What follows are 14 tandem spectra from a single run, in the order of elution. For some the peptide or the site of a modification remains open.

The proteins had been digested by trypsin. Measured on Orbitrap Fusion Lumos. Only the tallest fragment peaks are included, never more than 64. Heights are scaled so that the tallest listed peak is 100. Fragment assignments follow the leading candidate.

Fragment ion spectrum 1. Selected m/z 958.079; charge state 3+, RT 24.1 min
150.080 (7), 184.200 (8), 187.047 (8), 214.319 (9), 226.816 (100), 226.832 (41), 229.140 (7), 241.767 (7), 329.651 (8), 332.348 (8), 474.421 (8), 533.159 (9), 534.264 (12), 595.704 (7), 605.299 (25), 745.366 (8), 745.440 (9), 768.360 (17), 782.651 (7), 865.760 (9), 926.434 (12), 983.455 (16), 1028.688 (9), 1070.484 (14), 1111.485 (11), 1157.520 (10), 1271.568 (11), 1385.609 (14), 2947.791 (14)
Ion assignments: 534.26 (y5), 605.30 (y6), 768.36 (y7), 926.43 (y9), 983.46 (y10), 1070.48 (y11), 1157.52 (y12), 1271.57 (y14), 1385.61 (y16), 1111.49 (b10)
Hits:
1) (tmtpro)-DGSGSGSGSDGSSGSGGGGSSGGTYAGSQSR at M+1 (90%)
Chemical formula: C102[13C]7H172N36[15N]2O53; Calculated monoisotopic mass: 2870.2107 Da; Explained intensity: 33%; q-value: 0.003; Species: Bdellovibrio bacteriovorus

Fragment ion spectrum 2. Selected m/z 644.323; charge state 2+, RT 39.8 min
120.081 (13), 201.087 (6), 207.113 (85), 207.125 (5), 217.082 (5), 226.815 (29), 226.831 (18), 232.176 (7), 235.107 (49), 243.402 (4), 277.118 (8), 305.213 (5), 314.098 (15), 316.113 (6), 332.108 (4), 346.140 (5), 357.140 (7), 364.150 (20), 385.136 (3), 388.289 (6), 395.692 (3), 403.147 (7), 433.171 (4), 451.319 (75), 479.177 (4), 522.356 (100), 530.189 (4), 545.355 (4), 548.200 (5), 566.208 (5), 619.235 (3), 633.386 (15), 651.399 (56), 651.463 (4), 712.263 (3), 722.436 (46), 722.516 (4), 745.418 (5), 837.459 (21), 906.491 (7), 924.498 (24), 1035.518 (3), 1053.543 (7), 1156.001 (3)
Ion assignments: 451.32 (y1), 522.36 (y2), 651.40 (y3), 722.44 (y4), 837.46 (y5), 924.50 (y6), 1053.54 (y7), 235.11 (b2), 364.15 (b3), 566.21 (b5), 633.39 (y3-H2O), 906.49 (y6-H2O), 1035.52 (y7-H2O), 346.14 (b3-H2O), 433.17 (b4-H2O), 548.20 (b5-H2O), 619.24 (b6-H2O), 207.11 (a2), 201.09 (internal AE), 217.08 (internal ES), 277.12 (internal FE), 314.10 (internal ESD-H2O), 316.11 (internal DAE), 332.11 (internal ESD), 403.15 (internal ESDA), 479.18 (internal FESD), 120.08 (imm F), 305.21 (tag ion)
Hits:
1) SFESDAEAK(tmtpro) (99%)
Chemical formula: C49[13C]7H87N11[15N]2O21; Calculated monoisotopic mass: 1286.6315 Da; Explained intensity: 85%; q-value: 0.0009

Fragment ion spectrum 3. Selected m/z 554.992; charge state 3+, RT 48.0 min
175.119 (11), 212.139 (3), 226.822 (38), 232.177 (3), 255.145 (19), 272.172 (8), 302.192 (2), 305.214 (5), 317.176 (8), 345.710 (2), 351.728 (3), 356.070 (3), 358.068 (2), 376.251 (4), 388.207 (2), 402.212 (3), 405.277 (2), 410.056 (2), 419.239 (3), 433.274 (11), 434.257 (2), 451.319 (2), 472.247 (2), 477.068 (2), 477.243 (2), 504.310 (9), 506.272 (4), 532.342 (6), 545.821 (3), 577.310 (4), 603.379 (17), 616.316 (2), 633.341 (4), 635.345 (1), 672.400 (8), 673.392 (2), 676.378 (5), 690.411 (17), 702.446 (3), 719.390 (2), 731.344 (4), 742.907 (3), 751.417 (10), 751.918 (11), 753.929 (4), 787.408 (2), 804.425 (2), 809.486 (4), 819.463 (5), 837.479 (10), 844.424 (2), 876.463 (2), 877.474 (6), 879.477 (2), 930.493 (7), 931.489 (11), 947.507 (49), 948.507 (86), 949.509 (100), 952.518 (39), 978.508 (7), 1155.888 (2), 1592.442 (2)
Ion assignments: 175.12 (y1), 633.34 (y5), 317.18 (y5++), 376.25 (b1), 504.31 (b2), 603.38 (b3), 702.45 (b4), 616.32 (y5-NH3), 731.34 (y6-NH3), 844.42 (y7-NH3), 472.25 (y8-NH3++), 635.35 (y11-NH3++), 305.21 (tag ion)
Hits:
1) (tmtpro)-AQVVVLDSNTRR at M+1 (85%)
Chemical formula: C64[13C]7H125N21[15N]2O22; Calculated monoisotopic mass: 1660.9545 Da; Explained intensity: 12%; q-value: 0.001

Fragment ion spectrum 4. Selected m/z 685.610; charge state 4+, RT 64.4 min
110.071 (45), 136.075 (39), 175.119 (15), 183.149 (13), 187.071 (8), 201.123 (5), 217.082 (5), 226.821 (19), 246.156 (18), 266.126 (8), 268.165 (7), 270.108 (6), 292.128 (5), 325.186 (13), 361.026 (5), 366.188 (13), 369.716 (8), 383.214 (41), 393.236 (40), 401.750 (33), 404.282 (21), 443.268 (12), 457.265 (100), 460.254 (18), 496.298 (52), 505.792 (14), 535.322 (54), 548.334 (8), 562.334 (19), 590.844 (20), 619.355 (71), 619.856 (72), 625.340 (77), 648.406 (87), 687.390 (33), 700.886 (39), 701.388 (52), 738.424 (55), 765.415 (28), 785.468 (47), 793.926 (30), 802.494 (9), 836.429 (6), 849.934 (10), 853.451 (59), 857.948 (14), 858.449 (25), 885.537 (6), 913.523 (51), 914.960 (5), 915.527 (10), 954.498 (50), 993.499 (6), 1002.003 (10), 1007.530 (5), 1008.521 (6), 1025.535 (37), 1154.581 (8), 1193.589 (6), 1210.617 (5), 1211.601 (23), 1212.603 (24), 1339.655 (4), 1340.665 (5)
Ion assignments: 175.12 (y1), 246.16 (y2), 383.21 (y3), 496.30 (y4), 625.34 (y5), 738.42 (y6), 369.72 (y6++), 853.45 (y7), 954.50 (y8), 1025.54 (y9), 1210.62 (y11), 1339.66 (y12), 404.28 (b1), 535.32 (b2), 648.41 (b3), 785.47 (b4), 393.24 (b4++), 913.52 (b5), 457.27 (b5++), 505.79 (b6++), 562.33 (b7++), 590.84 (b8++), 619.36 (b9++), 700.89 (b10++), 765.42 (b11++), 857.95 (b13++), 366.19 (y3-NH3), 836.43 (y7-NH3), 1007.53 (y9-H2O), 1193.59 (y11-NH3), 187.07 (internal Q(deam)G), 217.08 (internal TD), 266.13 (internal HQ), 268.17 (internal PLG), 325.19 (internal PLGG), 110.07 (imm H), 136.08 (imm Y), 619.86 (b9++ isotope), 701.39 (b10++ isotope), 858.45 (b13++ isotope), 1340.67 (y12 isotope)
Hits:
1) (tmtpro)-VMIHQPLGGYQ(deam)GQATDIEIHAR (60%)
2) (tmtpro)-VMIHQPLGGYQGQ(deam)ATDIEIHAR (35%)

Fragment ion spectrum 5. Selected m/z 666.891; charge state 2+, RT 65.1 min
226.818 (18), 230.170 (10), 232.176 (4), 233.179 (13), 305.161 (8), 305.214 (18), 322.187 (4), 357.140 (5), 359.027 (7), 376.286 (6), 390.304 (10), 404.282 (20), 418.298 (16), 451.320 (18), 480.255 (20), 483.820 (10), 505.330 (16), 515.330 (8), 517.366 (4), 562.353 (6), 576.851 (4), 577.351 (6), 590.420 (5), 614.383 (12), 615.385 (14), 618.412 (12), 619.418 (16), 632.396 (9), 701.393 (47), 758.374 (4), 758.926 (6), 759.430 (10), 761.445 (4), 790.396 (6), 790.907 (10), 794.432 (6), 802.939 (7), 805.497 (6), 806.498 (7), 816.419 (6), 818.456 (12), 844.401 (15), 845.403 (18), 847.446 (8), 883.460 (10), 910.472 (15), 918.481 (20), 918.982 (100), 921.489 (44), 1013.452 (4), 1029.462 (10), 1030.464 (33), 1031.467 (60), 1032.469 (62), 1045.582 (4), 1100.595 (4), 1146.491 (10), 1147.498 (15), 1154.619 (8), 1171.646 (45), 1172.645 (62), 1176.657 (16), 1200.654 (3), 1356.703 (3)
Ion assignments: 515.33 (y4), 701.39 (y6), 816.42 (y7), 404.28 (b1), 517.37 (b2), 632.40 (b3), 818.46 (b5), 1045.58 (b7), 614.38 (b3-H2O), 376.29 (a1), 305.21 (tag ion)
Hits:
1) (tmtpro)-VIDGQ(deam)INLR (40%)

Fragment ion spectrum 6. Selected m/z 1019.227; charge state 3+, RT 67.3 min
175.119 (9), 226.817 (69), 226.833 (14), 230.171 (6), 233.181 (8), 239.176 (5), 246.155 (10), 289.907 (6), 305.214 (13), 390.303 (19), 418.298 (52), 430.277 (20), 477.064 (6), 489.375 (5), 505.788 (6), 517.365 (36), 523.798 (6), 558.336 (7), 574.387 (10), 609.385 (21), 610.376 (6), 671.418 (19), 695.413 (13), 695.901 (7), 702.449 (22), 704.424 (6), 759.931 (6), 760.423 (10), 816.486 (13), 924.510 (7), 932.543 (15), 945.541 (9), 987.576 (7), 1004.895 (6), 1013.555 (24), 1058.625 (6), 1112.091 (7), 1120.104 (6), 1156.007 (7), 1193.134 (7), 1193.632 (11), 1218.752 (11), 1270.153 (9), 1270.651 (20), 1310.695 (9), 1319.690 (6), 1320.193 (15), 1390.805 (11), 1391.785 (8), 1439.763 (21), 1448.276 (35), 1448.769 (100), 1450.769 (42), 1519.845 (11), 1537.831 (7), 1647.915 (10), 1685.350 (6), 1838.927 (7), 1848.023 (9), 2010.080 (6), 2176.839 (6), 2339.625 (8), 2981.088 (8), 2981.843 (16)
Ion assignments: 175.12 (y1), 246.16 (y2), 430.28 (y4), 558.34 (y5), 671.42 (y6), 1218.75 (y8), 1390.81 (y10), 695.90 (y10++), 1519.85 (y11), 760.42 (y11++), 1647.92 (y12), 1848.02 (y14), 924.51 (y14++), 1270.15 (y20++), 1319.69 (y21++), 418.30 (b1), 517.37 (b2), 574.39 (b3), 702.45 (b4), 816.49 (b5), 1193.13 (b16++), 1112.09 (y17-NH3++), 1310.70 (y21-H2O++), 390.30 (a1), 489.38 (a2), 1013.56 (parent-NH3+++), 305.21 (tag ion), 1193.63 (b16++ isotope), 1270.65 (y20++ isotope), 1320.19 (y21++ isotope)
Hits:
1) (tmtpro)-LVGQNQTYTVQEGDK(tmtpro)N(deam)LQAIAR (95%)
Chemical formula: C120[13C]14H221N33[15N]4O43; Calculated monoisotopic mass: 3054.6595 Da; Explained intensity: 46%

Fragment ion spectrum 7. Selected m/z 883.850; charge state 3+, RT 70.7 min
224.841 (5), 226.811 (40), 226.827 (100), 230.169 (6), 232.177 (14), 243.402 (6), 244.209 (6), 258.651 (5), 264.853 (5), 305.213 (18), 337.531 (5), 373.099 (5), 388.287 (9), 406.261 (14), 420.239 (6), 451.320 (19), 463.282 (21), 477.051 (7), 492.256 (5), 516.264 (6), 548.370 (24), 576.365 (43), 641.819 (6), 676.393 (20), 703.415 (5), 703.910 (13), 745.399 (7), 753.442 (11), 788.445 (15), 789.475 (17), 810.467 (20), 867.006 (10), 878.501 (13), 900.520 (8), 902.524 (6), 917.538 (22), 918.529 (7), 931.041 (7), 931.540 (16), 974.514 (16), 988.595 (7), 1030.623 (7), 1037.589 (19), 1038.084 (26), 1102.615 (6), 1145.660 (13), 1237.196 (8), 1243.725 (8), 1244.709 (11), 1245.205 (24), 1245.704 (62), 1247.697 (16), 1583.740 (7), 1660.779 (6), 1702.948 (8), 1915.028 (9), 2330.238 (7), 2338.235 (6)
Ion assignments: 451.32 (y1), 676.39 (y4), 789.48 (y5), 917.54 (y6), 1030.62 (y7), 1243.73 (y9), 931.54 (y12++), 1037.59 (y14++), 406.26 (b1), 463.28 (b2), 576.37 (b3), 788.45 (b5), 974.51 (b7), 703.91 (b8++), 753.44 (b9++), 810.47 (b10++), 867.01 (b11++), 931.04 (b12++), 900.52 (y6-NH3), 548.37 (a3), 305.21 (tag ion), 1038.08 (y14++ isotope)
Hits:
1) (tmtpro)-TGIPDADK(tmtpro)VNIQIAD(-h2o)GK(tmtpro) (85%)
Chemical formula: C99[13C]21H200N24[15N]6O35; Calculated monoisotopic mass: 2648.5319 Da; Explained intensity: 45%; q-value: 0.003

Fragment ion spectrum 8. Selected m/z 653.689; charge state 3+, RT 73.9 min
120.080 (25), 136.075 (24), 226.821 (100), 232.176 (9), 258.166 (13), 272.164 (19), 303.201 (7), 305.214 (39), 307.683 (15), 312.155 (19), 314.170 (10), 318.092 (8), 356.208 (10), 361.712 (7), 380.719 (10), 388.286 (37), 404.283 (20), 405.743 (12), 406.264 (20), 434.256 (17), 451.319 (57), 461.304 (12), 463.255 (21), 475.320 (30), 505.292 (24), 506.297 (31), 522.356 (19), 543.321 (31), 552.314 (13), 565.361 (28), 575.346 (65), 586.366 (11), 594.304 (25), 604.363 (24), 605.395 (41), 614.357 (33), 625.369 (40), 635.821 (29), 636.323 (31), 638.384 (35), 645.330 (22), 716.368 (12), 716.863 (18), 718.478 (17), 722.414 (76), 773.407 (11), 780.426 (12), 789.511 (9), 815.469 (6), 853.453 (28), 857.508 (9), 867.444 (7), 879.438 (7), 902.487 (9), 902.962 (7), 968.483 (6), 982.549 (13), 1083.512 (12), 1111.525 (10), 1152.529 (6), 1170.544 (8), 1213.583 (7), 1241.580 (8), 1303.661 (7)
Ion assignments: 451.32 (y1), 522.36 (y2), 605.40 (y3), 303.20 (y3++), 718.48 (y4), 789.51 (y5), 404.28 (b1), 461.30 (b2), 575.35 (b3), 722.41 (b4), 853.45 (b5), 968.48 (b6), 1083.51 (b7), 1170.54 (b8), 1241.58 (b9), 1152.53 (b8-H2O), 1213.58 (a9), 318.09 (internal DDS), 120.08 (imm F), 305.21 (tag ion)
Hits:
1) (tmtpro)-VGNFMDDSAIT(-h2o)AK(tmtpro) (90%)
Chemical formula: C74[13C]14H141N17[15N]4O26S; Calculated monoisotopic mass: 1958.0428 Da; Explained intensity: 35%; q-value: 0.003

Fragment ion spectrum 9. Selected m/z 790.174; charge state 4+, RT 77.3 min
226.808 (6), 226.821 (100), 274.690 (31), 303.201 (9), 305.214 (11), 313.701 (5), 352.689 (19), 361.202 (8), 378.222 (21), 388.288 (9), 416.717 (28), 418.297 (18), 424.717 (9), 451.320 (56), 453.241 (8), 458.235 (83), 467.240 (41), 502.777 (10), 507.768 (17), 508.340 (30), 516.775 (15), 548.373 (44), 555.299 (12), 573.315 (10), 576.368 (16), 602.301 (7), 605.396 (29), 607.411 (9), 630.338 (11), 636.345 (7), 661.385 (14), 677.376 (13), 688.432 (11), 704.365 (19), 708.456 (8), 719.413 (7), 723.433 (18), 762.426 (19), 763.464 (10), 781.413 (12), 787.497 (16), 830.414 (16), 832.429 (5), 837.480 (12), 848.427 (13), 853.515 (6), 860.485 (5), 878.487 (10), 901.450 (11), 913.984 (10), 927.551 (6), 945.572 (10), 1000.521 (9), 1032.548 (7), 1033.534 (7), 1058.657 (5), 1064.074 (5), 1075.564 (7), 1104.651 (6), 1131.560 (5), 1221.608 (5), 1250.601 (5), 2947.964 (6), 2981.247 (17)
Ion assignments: 451.32 (y1), 548.37 (y2), 274.69 (y2++), 605.40 (y3), 303.20 (y3++), 763.46 (y5), 878.49 (y6), 704.37 (b3), 352.69 (b3++), 832.43 (b4), 416.72 (b4++), 467.24 (b5++), 1032.55 (b6), 516.78 (b6++), 573.32 (b7++), 630.34 (b8++), 1033.53 (b15++), 688.43 (y4-H2O), 860.49 (y6-H2O), 458.24 (b5-H2O++), 507.77 (b6-H2O++), 305.21 (tag ion)
Hits:
1) (tmtpro)-HFDQTVINIIGQHEETIN(deam)GTGPK(tmtpro) (90%)
Chemical formula: C127[13C]14H223N33[15N]4O44; Calculated monoisotopic mass: 3156.6701 Da; Explained intensity: 47%; Species: Bdellovibrio bacteriovorus

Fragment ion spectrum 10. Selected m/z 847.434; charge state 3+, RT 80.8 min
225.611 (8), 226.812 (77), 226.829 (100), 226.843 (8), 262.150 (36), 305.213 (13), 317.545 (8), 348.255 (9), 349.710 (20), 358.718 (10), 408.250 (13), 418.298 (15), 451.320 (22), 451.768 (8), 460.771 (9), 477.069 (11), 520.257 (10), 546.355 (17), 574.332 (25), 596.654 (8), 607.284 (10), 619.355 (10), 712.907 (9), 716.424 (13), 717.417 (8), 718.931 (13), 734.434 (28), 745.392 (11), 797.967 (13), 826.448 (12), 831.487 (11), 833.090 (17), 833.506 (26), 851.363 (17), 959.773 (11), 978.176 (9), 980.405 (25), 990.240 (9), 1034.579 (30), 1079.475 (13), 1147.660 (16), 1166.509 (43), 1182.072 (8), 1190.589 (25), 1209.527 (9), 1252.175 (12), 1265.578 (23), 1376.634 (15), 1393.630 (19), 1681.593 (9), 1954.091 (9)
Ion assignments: 262.15 (y2), 851.36 (y8), 980.41 (y9), 1079.48 (y10), 1166.51 (y11), 1265.58 (y12), 1393.63 (y13), 418.30 (b1), 546.36 (b2), 734.43 (b4), 833.51 (b5), 1034.58 (b7), 1147.66 (b8), 716.42 (b4-H2O), 717.42 (b4-NH3), 305.21 (tag ion)
Hits:
1) (tmtpro)-LQSTVSNIQVSVENMSAAN(deam)SR (90%)
2) (tmtpro)-LQSTVSNIQVSVEN(deam)MSAANSR (5%)
Chemical formula: C98[13C]7H179N29[15N]2O39S; Calculated monoisotopic mass: 2539.2873 Da; Explained intensity: 37%; Species: Bdellovibrio bacteriovorus

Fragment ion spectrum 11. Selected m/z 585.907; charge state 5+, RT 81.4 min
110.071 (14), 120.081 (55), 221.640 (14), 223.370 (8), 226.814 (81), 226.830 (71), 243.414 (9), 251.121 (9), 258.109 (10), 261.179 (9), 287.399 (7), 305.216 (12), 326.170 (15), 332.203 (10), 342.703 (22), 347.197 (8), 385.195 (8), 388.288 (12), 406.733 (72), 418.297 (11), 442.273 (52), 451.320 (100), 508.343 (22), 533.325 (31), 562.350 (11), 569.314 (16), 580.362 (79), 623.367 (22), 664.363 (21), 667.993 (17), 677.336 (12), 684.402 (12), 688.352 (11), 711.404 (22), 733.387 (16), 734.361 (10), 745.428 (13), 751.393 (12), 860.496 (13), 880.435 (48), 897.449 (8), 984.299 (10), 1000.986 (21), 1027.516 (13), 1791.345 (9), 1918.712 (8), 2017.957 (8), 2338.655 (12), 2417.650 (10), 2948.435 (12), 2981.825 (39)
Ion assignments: 451.32 (y1), 508.34 (y2), 623.37 (y3), 677.34 (y9++), 734.36 (y10++), 1000.99 (y15++), 442.27 (b1), 221.64 (b1++), 684.40 (b3), 342.70 (b3++), 406.73 (b4++), 569.31 (b7++), 1027.52 (b15-NH3++), 326.17 (internal LPD), 110.07 (imm H), 120.08 (imm F), 305.22 (tag ion)
Hits:
1) (tmtpro)-HLEQLPDLAHNVETFTMDGK(tmtpro) + a sodium ion in place of a proton (+21.982 Da) (site open) (90%)
Species: Bdellovibrio bacteriovorus

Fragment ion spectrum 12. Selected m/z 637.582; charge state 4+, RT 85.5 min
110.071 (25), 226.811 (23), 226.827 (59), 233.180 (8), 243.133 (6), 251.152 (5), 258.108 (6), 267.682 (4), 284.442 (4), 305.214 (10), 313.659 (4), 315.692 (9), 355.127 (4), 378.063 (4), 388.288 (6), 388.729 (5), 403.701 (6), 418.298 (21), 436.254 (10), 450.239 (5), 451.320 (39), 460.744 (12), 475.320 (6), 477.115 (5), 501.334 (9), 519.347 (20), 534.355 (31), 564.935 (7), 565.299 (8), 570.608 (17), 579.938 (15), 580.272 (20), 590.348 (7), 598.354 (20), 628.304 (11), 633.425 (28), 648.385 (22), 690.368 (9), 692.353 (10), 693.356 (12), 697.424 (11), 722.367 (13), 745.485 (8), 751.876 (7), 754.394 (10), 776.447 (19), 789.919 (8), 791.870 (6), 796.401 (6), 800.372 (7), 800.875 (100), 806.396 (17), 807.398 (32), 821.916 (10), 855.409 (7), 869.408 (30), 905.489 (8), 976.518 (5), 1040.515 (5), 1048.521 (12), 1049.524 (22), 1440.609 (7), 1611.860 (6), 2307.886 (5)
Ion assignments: 451.32 (y1), 598.35 (y2), 697.42 (y3), 722.37 (y9++), 821.92 (y11++), 418.30 (b1), 519.35 (b2), 648.39 (b3), 776.45 (b4), 905.49 (b5), 976.52 (b6), 869.41 (b12++), 534.36 (y2-CH4SO), 633.43 (y3-CH4SO), 690.37 (y9-CH4SO++), 789.92 (y11-CH4SO++), 501.33 (b2-H2O), 110.07 (imm H), 305.21 (tag ion)
Hits:
1) (tmtpro)-ITEQEAQEMVDHLVM(ox)K(tmtpro) with a sodium ion in place of a proton (+21.982 Da); the site is not settled (90%)

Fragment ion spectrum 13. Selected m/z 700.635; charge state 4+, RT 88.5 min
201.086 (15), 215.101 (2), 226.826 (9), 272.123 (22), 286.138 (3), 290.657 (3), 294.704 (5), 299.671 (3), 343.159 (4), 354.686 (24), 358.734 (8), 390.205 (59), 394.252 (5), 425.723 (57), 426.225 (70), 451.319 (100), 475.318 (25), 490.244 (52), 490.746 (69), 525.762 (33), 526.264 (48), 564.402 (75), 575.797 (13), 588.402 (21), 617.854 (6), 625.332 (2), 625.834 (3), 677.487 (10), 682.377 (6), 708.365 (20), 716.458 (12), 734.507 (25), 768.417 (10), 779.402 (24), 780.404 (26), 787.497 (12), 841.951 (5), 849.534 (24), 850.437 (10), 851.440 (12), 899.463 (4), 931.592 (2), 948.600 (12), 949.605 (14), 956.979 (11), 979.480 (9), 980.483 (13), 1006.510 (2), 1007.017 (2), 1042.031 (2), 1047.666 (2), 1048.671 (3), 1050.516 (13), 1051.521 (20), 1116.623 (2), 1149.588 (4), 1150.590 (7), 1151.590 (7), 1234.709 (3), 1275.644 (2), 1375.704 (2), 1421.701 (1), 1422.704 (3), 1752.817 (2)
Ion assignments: 1234.71 (y8), 617.85 (y8++), 682.38 (y9++), 768.42 (y11++), 841.95 (y12++), 899.46 (y13++), 956.98 (y14++), 1006.51 (y15++), 1042.03 (y16++), 475.32 (b2), 588.40 (b3), 716.46 (b4), 787.50 (b5), 1116.62 (b8), 1007.02 (y15++ isotope)
Hits:
1) (tmtpro)-GLLQAVDDFTAEAQLDK(tmtpro)AER at M+1 (90%)
Chemical formula: C110[13C]14H202N28[15N]4O40; Calculated monoisotopic mass: 2797.5107 Da; Explained intensity: 12%; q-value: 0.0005

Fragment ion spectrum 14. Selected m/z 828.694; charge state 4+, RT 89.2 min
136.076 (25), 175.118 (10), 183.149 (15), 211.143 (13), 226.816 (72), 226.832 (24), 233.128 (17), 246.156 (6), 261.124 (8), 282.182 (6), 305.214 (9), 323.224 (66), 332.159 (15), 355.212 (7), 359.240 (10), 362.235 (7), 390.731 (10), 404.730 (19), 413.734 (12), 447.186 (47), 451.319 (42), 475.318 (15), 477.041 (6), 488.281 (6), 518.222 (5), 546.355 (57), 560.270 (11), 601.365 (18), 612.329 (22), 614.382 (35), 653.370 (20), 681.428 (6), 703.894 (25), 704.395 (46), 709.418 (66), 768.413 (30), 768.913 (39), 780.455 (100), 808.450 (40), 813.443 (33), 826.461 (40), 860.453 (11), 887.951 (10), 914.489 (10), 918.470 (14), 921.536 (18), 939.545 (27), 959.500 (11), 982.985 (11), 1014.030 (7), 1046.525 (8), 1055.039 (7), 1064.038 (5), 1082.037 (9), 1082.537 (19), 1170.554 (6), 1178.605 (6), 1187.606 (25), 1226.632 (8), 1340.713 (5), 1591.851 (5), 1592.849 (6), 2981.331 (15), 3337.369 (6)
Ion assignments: 451.32 (y1), 614.38 (y2), 1591.85 (y11), 860.45 (y13++), 1046.53 (y16++), 1082.04 (y17++), 362.24 (b1), 612.33 (b3), 826.46 (b5), 939.55 (b6), 1592.85 (b12), 413.73 (y4-H2O++), 1178.61 (y19-NH3++), 808.45 (b5-H2O), 921.54 (b6-H2O), 282.18 (internal PIA), 136.08 (imm Y), 305.21 (tag ion), 1082.54 (y17++ isotope)
Hits:
1) (tmtpro)-GYSLTIPIAQEDGAPVSTILDETYK(tmtpro) and a sodium ion in place of a proton (+21.982 Da), position not fixed by the fragments (40%)